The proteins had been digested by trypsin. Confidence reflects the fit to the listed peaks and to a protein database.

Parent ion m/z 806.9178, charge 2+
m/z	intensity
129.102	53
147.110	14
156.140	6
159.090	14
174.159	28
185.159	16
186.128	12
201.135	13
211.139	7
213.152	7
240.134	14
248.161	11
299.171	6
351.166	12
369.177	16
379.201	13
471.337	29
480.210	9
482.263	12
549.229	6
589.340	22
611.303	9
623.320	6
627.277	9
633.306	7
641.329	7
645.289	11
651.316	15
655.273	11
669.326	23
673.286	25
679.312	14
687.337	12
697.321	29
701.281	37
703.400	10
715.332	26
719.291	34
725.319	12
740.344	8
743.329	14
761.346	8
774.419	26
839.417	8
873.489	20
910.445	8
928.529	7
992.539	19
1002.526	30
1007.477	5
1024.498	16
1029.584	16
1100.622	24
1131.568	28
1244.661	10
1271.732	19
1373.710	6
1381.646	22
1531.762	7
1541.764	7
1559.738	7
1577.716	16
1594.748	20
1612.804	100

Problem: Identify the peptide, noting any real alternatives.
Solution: [Gln->pyro-Glu]-QKELEEVANPIMTK
Estimated probability: 0.99

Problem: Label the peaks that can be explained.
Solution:
129.10 y(1)-H2O
147.11 y(1)
240.13 b(2)
248.16 y(2)
351.17 b(3)-H2O
369.18 b(3)
379.20 y(3)
482.26 b(4)
589.34 y(5)
611.30 b(5)
740.34 b(6)
774.42 y(7)
839.42 b(7)
873.49 y(8)
910.45 b(8)
1002.53 y(9)
1007.48 b(9)-NH3
1024.50 b(9)
1131.57 y(10)
1244.66 y(11)
1373.71 y(12)